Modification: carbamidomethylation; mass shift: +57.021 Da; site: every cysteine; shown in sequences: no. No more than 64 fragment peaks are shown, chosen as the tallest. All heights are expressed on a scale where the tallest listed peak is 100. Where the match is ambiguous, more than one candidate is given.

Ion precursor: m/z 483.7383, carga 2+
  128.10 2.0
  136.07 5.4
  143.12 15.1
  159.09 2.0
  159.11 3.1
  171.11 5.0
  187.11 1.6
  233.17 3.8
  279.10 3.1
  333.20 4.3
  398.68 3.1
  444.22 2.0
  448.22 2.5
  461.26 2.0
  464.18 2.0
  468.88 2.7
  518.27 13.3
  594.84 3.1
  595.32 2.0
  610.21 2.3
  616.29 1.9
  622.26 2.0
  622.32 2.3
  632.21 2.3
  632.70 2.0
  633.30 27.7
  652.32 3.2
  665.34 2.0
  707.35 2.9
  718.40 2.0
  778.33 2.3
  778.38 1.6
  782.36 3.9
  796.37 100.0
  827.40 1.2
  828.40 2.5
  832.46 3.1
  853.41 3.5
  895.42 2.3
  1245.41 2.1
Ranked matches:
#1 AVYDGQWK (99%)
Precursor error: +1.4 ppm
Matched intensity: 74%
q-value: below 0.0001
From protein: Epididymal sperm-binding protein 1 (ELSPBP1, Q7YR83)
Protein positions: 57-64
Taxon: Sus scrofa
Measured neutral mass: 965.462 Da
Residues the ladder does not order: W7-K8
Annotation:
  128.10 2.0 (unknown)
  136.07 5.4 (immonium Y)
  143.12 15.1 (a2)
  159.09 2.0 (unknown)
  159.11 3.1 (unknown)
  171.11 5.0 (b2)
  187.11 1.6 (unknown)
  233.17 3.8 (unknown)
  279.10 3.1 (int YD)
  333.20 4.3 (y2)
  398.68 3.1 (y6++)
  444.22 2.0 (y3-NH3)
  448.22 2.5 (y7++)
  461.26 2.0 (y3)
  464.18 2.0 (unknown)
  468.88 2.7 (unknown)
  518.27 13.3 (y4)
  594.84 3.1 (unknown)
  595.32 2.0 (unknown)
  610.21 2.3 (unknown)
  616.29 1.9 (unknown)
  622.26 2.0 (unknown)
  622.32 2.3 (unknown)
  632.21 2.3 (unknown)
  632.70 2.0 (unknown)
  633.30 27.7 (y5)
  652.32 3.2 (unknown)
  665.34 2.0 (unknown)
  707.35 2.9 (unknown)
  718.40 2.0 (unknown)
  778.33 2.3 (unknown)
  778.38 1.6 (unknown)
  782.36 3.9 (unknown)
  796.37 100.0 (y6)
  827.40 1.2 (unknown)
  828.40 2.5 (unknown)
  832.46 3.1 (unknown)
  853.41 3.5 (unknown)
  895.42 2.3 (y7)
  1245.41 2.1 (unknown)

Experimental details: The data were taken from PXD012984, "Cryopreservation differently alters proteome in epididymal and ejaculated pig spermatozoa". Sample source (organism): Sus scrofa domesticus. Recorded for this sample: material: spermatozoa. Proteins were proteolysed with trypsin. The mass spectrometer was TripleTOF 5600.